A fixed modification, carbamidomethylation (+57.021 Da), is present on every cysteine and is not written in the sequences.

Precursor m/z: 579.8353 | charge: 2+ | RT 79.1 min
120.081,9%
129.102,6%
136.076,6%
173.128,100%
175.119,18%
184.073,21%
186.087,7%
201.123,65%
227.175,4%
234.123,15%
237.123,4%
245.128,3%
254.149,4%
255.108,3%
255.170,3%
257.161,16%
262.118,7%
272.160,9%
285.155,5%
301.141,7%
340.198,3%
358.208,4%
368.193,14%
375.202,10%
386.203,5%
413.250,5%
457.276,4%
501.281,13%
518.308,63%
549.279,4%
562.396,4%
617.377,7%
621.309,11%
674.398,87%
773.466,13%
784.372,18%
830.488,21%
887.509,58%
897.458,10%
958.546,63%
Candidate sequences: {"SLAGGVGVPFVR": "high, 99%"}
Mods: none
Molecular formula: C53H87N15O14
Precursor error: +0.3 ppm
Share of listed intensity explained: 80%
Source protein: non-specific serine/threonine protein kinase (A0A0F7SIG9)
Location: 100-111
Protein's organism: Phaffia rhodozyma
Precursor neutral mass: 1157.656 Da
Assignments:
mz,ion
175.119,y1
518.308,y4
617.377,y5
674.398,y6
773.466,y7
830.488,y8
887.509,y9
958.546,y10
201.123,b2
272.160,b3
386.203,b5
257.161,y2-NH3
501.281,y4-NH3
254.149,b3-H2O
368.193,b5-H2O
173.128,a2
358.208,a5
186.087,internal-AGG
245.128,internal-PF
285.155,internal-AGGV
120.081,imm(F)
Probable second peptide in the scan: NFLYGFGNAR (2+, m/z 579.79): b2 262.118, b3 375.202, y6 621.309, y7 784.372, y8 897.458

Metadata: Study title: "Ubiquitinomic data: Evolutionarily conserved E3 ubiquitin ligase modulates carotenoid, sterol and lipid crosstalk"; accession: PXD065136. The sample was sourced from Phaffia rhodozyma. Experimental condition: strain: CBS 6938; material: cells; time: 12 h culture; extract: K-ε-GG ubiquitin remnant peptide enrichment. Peptides were generated by digestion with trypsin. Precursors were fragmented using HCD; instrument: Q Exactive HF-X.